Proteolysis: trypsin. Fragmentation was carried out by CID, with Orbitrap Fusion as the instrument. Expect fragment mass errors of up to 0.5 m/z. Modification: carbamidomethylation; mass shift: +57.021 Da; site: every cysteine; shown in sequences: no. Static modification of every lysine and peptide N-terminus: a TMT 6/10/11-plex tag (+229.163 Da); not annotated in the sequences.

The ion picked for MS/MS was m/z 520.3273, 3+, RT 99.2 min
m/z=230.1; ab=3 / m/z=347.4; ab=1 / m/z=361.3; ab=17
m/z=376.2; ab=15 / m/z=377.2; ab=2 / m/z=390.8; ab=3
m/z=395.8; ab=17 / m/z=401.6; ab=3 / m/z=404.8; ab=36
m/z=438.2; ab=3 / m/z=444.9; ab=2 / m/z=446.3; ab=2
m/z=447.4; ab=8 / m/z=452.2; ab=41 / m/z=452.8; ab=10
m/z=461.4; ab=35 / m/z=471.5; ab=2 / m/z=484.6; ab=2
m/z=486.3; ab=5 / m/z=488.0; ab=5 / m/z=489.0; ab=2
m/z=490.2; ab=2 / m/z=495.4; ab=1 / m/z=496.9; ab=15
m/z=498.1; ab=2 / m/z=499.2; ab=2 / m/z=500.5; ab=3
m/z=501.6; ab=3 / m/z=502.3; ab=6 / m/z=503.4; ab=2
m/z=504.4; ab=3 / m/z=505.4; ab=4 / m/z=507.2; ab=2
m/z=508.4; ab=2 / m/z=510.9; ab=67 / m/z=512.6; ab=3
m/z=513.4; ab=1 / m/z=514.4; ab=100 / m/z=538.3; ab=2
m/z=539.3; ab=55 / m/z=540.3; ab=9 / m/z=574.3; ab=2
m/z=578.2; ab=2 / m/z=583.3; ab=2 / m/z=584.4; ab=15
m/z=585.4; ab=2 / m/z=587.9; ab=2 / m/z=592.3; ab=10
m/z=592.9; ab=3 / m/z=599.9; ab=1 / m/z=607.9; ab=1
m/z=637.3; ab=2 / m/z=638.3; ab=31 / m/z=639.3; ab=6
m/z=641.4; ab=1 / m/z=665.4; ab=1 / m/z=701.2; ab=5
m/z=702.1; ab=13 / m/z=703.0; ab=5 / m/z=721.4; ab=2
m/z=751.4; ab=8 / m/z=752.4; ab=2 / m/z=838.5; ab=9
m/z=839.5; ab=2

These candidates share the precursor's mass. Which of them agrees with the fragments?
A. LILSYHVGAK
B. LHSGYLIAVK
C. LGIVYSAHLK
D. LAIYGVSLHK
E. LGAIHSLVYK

Candidate E. Matched b and y ions: 6 for A, 5 for B, 4 for C, 3 for D and 14 for E.

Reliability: 0.99
Ion assignments: 376.2 y1; 539.3 y2; 638.3 y3; 751.4 y4; 838.5 y5; 584.4 b4; 721.4 b5; 361.3 b5++; 404.8 b6++; 461.4 b7++; 510.9 b8++; 592.3 b9++; 395.8 b6-H2O++; 452.2 b7-H2O++; 514.4 prec-H2O+++; 377.2 y1 13C; 540.3 y2 13C; 585.4 b4 13C; 639.3 y3 13C; 752.4 y4 13C; 839.5 y5 13C